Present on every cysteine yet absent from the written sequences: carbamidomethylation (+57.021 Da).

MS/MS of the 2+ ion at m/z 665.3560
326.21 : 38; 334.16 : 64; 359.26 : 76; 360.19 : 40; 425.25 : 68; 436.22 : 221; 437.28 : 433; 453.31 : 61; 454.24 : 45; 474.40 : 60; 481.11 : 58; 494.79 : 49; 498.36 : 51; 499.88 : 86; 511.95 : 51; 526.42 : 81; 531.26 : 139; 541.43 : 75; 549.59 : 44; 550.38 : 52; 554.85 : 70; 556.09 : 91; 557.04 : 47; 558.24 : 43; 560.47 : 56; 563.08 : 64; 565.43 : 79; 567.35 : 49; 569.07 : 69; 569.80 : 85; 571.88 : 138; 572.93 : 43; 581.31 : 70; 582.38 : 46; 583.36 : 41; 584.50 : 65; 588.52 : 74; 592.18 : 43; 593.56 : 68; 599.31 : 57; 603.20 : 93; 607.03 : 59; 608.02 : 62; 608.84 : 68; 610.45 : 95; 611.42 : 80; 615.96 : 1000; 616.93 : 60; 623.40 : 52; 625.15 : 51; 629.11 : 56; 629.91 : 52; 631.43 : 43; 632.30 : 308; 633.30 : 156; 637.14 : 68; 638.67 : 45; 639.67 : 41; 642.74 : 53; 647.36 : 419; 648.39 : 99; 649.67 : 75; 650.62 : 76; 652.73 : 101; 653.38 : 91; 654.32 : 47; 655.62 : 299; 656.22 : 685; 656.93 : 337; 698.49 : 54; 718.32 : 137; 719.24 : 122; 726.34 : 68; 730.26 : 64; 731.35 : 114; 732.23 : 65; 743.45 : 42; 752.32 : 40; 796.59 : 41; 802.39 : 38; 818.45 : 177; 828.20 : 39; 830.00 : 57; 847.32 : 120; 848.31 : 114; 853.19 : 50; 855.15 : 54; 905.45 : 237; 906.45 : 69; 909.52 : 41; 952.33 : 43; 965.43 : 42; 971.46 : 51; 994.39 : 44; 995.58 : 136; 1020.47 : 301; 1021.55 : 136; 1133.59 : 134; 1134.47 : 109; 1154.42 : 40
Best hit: VPIDSSVTGDAIR
Reliability: secure
Monoisotopic mass: 1328.6936 Da; Precursor mass error: +2.9 ppm; Taxon: Ceratopteris richardii; Order not shown by the fragments: G9-D10, A11-R13
Assigned peaks: {"y3": 359.26, "y5": 531.26, "y6": 632.30, "y7": 731.35, "y8": 818.45, "y9": 905.45, "y10": 1020.47, "y11": 1133.59, "y12²⁺": 615.96, "b4": 425.25, "b6": 599.31, "b7": 698.49, "b10": 971.46, "b6-H2O": 581.31, "p-H2O²⁺": 656.22, "y6 13C": 633.30, "y7 13C": 732.23, "y9 13C": 906.45, "y10 13C": 1021.55, "y11 13C": 1134.47}

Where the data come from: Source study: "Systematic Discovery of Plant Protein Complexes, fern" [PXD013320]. The sample was prepared from Ceratopteris richardii. Sample conditions: run type: fraction series; material: frond extract; extract: native extract, size exclusion chromatography. The peptides come from proteins digested with trypsin. MS used: Orbitrap Fusion. Fragment tolerance: 0.5 m/z.